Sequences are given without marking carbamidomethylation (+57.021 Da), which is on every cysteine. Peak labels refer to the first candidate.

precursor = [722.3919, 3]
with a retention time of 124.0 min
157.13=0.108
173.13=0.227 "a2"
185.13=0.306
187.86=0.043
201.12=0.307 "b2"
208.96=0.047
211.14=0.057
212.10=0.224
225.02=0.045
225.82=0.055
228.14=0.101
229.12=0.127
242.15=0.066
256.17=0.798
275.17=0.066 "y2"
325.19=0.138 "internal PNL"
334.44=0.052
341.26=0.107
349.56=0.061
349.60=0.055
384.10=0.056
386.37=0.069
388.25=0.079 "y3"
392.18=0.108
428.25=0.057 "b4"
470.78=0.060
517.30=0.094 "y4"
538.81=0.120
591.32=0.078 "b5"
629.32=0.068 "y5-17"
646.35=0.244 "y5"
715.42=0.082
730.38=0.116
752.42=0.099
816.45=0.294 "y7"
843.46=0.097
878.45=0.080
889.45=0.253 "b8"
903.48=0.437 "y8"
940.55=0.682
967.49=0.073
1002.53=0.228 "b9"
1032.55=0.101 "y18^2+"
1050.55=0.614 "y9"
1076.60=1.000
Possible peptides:
1. TVVQYSPNLIFSGIEEIQK: almost certain
Modifications: none; Formula: C99H157N23O31; Monoisotopic mass: 2164.1416 Da; Explained intensity: 40%; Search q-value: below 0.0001; Protein: Integrin alpha-1 (Itga1, Q3V3R4); Species: Mus musculus; Observed mass: 2164.154 Da

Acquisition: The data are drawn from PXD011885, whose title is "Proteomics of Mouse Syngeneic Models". Sample: Mus musculus. Sample details: strain: RENCA; tumor type: renal cancer; extract: membrane-enriched fraction. The enzyme used for digestion was trypsin. Spectra were recorded on Q Exactive using HCD fragmentation.